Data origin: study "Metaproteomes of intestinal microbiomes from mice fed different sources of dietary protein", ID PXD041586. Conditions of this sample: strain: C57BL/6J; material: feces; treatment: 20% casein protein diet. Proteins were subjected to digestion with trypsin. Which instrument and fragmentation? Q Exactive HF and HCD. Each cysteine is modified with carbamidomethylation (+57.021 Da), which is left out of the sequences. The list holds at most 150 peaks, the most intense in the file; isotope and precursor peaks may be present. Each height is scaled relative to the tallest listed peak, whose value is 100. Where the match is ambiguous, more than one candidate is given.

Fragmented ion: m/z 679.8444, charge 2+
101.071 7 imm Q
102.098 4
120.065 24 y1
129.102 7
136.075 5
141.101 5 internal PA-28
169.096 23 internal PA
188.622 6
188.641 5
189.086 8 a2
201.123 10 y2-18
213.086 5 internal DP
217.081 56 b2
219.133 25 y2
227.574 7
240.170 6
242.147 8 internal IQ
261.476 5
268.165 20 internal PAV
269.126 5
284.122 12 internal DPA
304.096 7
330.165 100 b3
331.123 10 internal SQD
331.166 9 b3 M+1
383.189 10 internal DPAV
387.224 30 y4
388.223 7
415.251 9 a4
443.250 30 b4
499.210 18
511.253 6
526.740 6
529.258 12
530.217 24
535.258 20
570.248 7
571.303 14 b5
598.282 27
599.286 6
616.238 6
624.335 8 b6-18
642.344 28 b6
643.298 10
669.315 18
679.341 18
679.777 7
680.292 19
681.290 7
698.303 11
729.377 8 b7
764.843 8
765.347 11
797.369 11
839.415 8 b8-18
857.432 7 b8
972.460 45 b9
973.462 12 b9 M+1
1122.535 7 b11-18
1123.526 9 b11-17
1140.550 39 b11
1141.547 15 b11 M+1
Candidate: SELIQASQDPAVT, confident, 99%
Molecular formula: C57H95N15O23
Monoisotopic mass: 1357.6725 Da
Precursor mass error: +1.3 ppm
Intensity explained: 65%
Backbone bonds with an ion: 10 of 12
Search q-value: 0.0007
Observed mass: 1357.674 Da
Stretches of unproven order: S1-E2, P10-A11